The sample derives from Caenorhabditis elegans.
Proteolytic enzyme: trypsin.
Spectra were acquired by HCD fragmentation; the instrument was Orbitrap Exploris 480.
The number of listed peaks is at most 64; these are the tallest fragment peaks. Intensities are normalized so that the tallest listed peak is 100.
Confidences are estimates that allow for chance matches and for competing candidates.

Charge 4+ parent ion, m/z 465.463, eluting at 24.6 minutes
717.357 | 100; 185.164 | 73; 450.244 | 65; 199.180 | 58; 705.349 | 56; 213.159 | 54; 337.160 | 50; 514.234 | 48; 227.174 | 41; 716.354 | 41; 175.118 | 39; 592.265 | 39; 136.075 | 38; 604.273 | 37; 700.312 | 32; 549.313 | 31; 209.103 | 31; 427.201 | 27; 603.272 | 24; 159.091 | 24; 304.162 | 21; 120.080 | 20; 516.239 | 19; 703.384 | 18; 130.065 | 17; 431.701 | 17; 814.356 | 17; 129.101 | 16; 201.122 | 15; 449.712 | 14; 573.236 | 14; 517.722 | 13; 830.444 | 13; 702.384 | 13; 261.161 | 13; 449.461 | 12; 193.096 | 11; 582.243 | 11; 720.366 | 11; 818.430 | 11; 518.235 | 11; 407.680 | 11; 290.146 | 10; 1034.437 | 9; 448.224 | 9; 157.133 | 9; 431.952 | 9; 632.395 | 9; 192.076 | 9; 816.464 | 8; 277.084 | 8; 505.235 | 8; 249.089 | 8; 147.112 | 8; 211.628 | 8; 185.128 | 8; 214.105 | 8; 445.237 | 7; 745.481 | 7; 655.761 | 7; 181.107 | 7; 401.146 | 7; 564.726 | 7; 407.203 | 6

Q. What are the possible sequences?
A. AHQLVM[Oxidation]EGYNWSHDR [0.99]

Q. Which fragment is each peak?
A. 450.244 b(4) | 337.160 b(3) | 514.234 y(4) | 175.118 y(1) | 136.075 immonium Y | 700.312 y(5) | 549.313 b(5) | 209.103 b(2) | 427.201 y(3) | 159.091 immonium W | 814.356 y(6) | 449.712 prec-CH4SO++++ M+1 | 573.236 y(9)-H2O++ | 517.722 y(8)++ | 449.461 prec-CH4SO++++ | 582.243 y(9)++ | 407.680 y(6)++ | 290.146 y(2) | 1034.437 y(8) | 214.105 y(3)++ | 655.761 y(10)++ | 181.107 a(2)

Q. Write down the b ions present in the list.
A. b2, b3, b4 and b5.